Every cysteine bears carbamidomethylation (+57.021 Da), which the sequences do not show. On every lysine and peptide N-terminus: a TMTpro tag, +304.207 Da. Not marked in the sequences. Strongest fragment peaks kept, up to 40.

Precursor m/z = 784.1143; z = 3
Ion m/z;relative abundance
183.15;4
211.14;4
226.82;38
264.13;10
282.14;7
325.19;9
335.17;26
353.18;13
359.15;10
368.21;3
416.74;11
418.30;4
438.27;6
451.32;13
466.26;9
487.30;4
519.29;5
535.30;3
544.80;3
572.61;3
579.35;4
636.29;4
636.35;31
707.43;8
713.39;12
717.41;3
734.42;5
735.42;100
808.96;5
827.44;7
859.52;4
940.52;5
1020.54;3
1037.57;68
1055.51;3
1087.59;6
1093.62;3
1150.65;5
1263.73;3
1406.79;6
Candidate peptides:
1) TTQ(+0.98)VPPSALLPLNPEQLAR (good, 95%)
Monoisotopic mass: 2349.3229 Da
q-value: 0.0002
Residues whose order the peaks leave open: T1-Q3, P5-A8, P14-E15, Q16-R19
Fragment annotation: 487.30 y4; 713.39 y6; 827.44 y7; 940.52 y8; 1037.57 y9; 519.29 y9²⁺; 1150.65 y10; 1263.73 y11; 636.35 b3; 735.42 b4; 1087.59 b8; 1020.54 y9-NH3; 717.41 b4-H2O; 707.43 a4; 183.15 internal LP-CO; 211.14 internal LP; 264.13 internal PPS-H2O; 282.14 internal PPS; 325.19 internal PLN; 353.18 internal PPSA; 438.27 internal LPLN; 466.26 internal PPSAL; 579.35 internal PPSALL

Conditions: Proteins were subjected to digestion with trypsin. Instrument for these spectra: Orbitrap Fusion Lumos.